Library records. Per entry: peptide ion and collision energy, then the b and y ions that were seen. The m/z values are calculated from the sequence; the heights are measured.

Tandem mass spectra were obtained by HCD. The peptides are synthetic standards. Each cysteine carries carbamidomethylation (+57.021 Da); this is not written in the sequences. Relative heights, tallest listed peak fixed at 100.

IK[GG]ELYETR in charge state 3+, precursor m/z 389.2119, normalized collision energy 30
(810.399 10) [y6]
(761.419 3) [b5]
(681.357 13) [y5]
(598.356 21) [b4]
(568.273 65) [y4]
(485.272 37) [b3]
(405.209 100) [y3]
(356.229 7) [b2]
(284.640 4) [y4++]
(276.167 53) [y2]
(243.140 7) [b3++]
(175.119 29) [y1]

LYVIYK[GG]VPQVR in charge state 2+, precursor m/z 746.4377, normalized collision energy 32
(1378.784 1) [y10]
(1215.721 26) [y9]
(1116.652 63) [y8]
(1003.568 100) [y7]
(993.577 2) [b7]
(894.508 3) [b6]
(840.505 51) [y6]
(689.896 2) [y10++]
(652.370 2) [b5]
(608.364 1) [y9++]
(598.367 38) [y5]
(558.830 4) [y8++]
(502.288 14) [y7++]
(499.299 69) [y4]
(489.307 5) [b4]
(420.756 3) [y6++]
(402.246 1) [y3]
(376.223 46) [b3]
(277.155 81) [b2]
(274.187 3) [y2]
(175.119 7) [y1]

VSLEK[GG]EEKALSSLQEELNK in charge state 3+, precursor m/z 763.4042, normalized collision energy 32
(1359.748 6) [y12]
(1241.674 8) [b10]
(1231.653 28) [y11]
(1160.616 31) [y10]
(1128.589 17) [b9]
(1095.068 43) [y18++]
(1057.552 5) [b8]
(1051.552 27) [y17++]
(1047.532 100) [y9]
(995.010 34) [y16++]
(960.500 53) [y8]
(930.489 35) [y15++]
(929.457 14) [b7]
(873.468 33) [y7]
(809.420 8) [y14++]
(800.415 9) [b6]
(760.384 51) [y6]
(680.378 9) [y12++]
(671.372 9) [b5]
(632.325 39) [y5]
(621.340 8) [b10++]
(616.330 4) [y11++]
(564.798 18) [b9++]
(529.280 7) [b8++]
(503.282 30) [y4]
(437.237 5) [y7++]
(429.234 7) [b4]
(374.240 34) [y3]
(300.192 3) [b3]
(261.156 51) [y2]
(187.108 47) [b2]
(147.113 16) [y1]

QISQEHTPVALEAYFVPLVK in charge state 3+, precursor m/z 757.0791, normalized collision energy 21
(1249.719 13) [y11]
(1204.632 10) [b11]
(1091.548 17) [b10]
(1065.598 50) [y9]
(1020.511 13) [b9]
(1014.544 49) [y18++]
(936.555 86) [y8]
(907.460 34) [b16++]
(865.518 100) [y7]
(857.925 18) [b15++]
(842.477 10) [y15++]
(784.391 31) [b14++]
(702.859 87) [b13++]
(702.455 97) [y6]
(667.341 100) [b12++]
(602.820 41) [b11++]
(589.845 10) [y10++]
(555.386 42) [y5]
(546.278 43) [b10++]
(510.759 9) [b9++]
(456.318 65) [y4]
(433.263 13) [y7++]
(242.150 18) [b2]
(147.113 27) [y1]

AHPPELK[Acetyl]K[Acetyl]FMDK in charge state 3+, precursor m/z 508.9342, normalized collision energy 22
(993.544 4) [y7]
(985.547 10) [b8]
(880.460 25) [y6]
(815.441 12) [b7]
(710.354 93) [y5]
(689.845 8) [b11++]
(658.850 100) [y10++]
(645.336 21) [b6]
(632.331 13) [b10++]
(610.323 4) [y9++]
(566.811 22) [b9++]
(540.249 58) [y4]
(532.251 31) [b5]
(497.276 32) [y7++]
(493.277 45) [b8++]
(440.733 30) [y6++]
(408.224 50) [b7++]
(393.180 17) [y3]
(355.681 13) [y5++]
(270.628 3) [y4++]
(262.140 18) [y2]
(209.103 35) [b2]
(147.113 14) [y1]

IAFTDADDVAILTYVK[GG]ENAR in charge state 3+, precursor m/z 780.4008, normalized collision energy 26
(1391.764 27) [y11]
(1320.727 18) [y10]
(1207.643 56) [y9]
(1132.552 10) [b11]
(1113.556 40) [y19++]
(1094.559 71) [y8]
(1078.037 100) [y18++]
(1019.468 21) [b10]
(1004.503 93) [y17++]
(993.511 45) [y7]
(953.979 64) [y16++]
(948.431 20) [b9]
(896.465 31) [y15++]
(860.947 25) [y14++]
(830.448 46) [y6]
(803.433 14) [y13++]
(731.379 54) [y5]
(696.386 14) [y11++]
(604.325 18) [y9++]
(548.271 19) [b5]
(547.783 15) [y8++]
(497.259 10) [y7++]
(489.242 24) [y4]
(433.245 18) [b4]
(415.728 6) [y6++]
(360.199 11) [y3]
(332.197 18) [b3]
(246.156 5) [y2]
(185.128 85) [b2]
(175.119 17) [y1]

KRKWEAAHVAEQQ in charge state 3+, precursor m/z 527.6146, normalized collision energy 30
(1106.622 1) [b9]
(1007.553 3) [b8]
(870.494 4) [b7]
(799.457 1) [b6]
(728.420 2) [b5]
(717.884 88) [b12++]
(653.854 100) [b11++]
(589.333 70) [b10++]
(553.815 65) [b9++]
(504.280 58) [b8++]
(435.751 2) [b7++]
(413.298 2) [b3]
(400.232 3) [b6++]
(364.714 5) [b5++]
(275.135 4) [y2]
(147.076 59) [y1]